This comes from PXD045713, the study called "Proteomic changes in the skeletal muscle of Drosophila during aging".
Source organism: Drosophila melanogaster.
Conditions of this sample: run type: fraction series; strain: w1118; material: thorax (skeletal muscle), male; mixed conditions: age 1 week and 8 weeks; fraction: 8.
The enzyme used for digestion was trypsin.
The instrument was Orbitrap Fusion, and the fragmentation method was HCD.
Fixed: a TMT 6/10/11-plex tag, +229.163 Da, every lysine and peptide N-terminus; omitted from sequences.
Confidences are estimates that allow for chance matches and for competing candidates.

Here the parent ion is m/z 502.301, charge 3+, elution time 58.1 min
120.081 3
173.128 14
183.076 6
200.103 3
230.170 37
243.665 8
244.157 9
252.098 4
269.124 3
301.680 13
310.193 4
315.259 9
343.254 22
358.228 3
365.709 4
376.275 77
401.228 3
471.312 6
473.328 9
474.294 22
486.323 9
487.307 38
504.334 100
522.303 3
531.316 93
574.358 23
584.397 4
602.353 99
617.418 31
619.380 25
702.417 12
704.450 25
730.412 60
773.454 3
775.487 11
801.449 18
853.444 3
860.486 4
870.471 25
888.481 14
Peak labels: 504.334 is y2, 602.353 is b4, 531.316 is b3, 376.275 is y1, 730.412 is b5, 487.307 is y2-NH3, 230.170 is whole tag, 617.418 is y3, 704.450 is y4, 870.471 is b7-H2O, 574.358 is a4, 343.254 is b1, 474.294 is b2, 801.449 is b6, 888.481 is b7, 702.417 is a5, 775.487 is y5, 486.323 is y2-H2O, 315.259 is a1, 244.157 is y2-NH3²⁺, 860.486 is a7, 200.103 is int. AQ, 773.454 is a6
First choice: IMGAQASLQK (prob. 0.99)
Bond coverage: 9 of 9; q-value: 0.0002; Protein match: Dynactin subunit 1 (DCTN1-p150, P13496); Taxon: Drosophila melanogaster